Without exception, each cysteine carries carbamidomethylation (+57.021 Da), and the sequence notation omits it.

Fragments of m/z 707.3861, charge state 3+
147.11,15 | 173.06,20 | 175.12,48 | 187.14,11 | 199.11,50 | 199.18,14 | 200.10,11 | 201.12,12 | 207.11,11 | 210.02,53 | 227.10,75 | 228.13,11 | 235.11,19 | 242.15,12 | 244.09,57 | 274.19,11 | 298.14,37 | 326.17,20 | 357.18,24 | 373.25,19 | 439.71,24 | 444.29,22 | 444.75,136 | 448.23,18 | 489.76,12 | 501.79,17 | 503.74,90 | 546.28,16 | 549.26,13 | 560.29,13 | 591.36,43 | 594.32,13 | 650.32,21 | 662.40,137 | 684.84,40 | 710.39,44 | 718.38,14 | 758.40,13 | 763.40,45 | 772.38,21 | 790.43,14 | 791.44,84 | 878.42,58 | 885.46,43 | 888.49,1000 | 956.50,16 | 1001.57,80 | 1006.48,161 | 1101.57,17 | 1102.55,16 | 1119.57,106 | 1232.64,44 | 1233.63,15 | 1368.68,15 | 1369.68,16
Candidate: YAKGETLDQLLPEAFAVVR
Posterior probability: 99%
Modified residues: none
Precursor error: +2.4 ppm
Backbone bonds with an ion: 15 of 18
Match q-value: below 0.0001
Species: Pseudomonas aeruginosa
Observed mass: 2119.136 Da
What each peak is: 175.12 is y1, 274.19 is y2, 373.25 is y3, 444.29 is y4, 591.36 is y5, 662.40 is y6, 791.44 is y7, 888.49 is y8, 444.75 is y8 2+, 1001.57 is y9, 235.11 is b2, 549.26 is b5, 650.32 is b6, 763.40 is b7, 878.42 is b8, 439.71 is b8 2+, 1006.48 is b9, 503.74 is b9 2+, 1119.57 is b10, 560.29 is b10 2+, 1232.64 is b11, 1101.57 is b10-H2O, 1102.55 is b10-NH3, 207.11 is a2, 199.11 is PE-CO internal, 227.10 is PE internal, 242.15 is QL internal, 244.09 is DQ internal, 298.14 is PEA internal, 357.18 is LDQ internal

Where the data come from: Sampled organism(s): Pseudomonas aeruginosa PAO1. Cells lysed by sonication; protein precipitated with ammonium acetate in methanol, reduced, alkylated and digested with trypsin; nanoLC-MS/MS on an EASY-nLC 1000 with a Q Exactive Plus, label-free shotgun proteomics. Recorded for this sample: strain: PAO1; material: cell lysate; medium: iron-starvation medium. The enzyme used for digestion was trypsin.